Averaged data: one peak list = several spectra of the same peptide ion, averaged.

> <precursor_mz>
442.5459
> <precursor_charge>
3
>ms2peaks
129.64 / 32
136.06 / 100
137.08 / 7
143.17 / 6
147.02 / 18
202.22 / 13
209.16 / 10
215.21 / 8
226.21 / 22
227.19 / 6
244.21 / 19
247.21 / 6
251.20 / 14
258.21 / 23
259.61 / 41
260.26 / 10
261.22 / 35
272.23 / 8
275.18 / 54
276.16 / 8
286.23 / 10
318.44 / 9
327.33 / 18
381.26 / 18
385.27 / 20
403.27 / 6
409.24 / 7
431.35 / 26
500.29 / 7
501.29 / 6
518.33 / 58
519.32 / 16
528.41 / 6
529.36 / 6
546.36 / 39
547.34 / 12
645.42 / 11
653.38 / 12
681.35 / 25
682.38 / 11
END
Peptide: HHQDYVDGLNK, 0.99
Chemical formula: C57H84N18O19 | Monoisotopic mass: 1324.6160 Da | Matched intensity: 68% | Backbone bonds with an ion: 8 of 10 | Order not shown by the fragments: N10-K11
Matched peaks:
136.06 → immonium Y
518.33 → b4
275.18 → b2
259.61 → b4(2+)
546.36 → y5
261.22 → y2
431.35 → y4
681.35 → b5
385.27 → b3-18
244.21 → y2-17
519.32 → b4 isotope
202.22 → b3(2+)
547.34 → y5 isotope
645.42 → y6
682.38 → b5 isotope
318.44 → b8(3+)
500.29 → b4-18
247.21 → a2
529.36 → y5-17
528.41 → y5-18
403.27 → b3

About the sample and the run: Organism: Zea mays. Fragmentation method: HCD. Fragment tolerance: 0.5 m/z.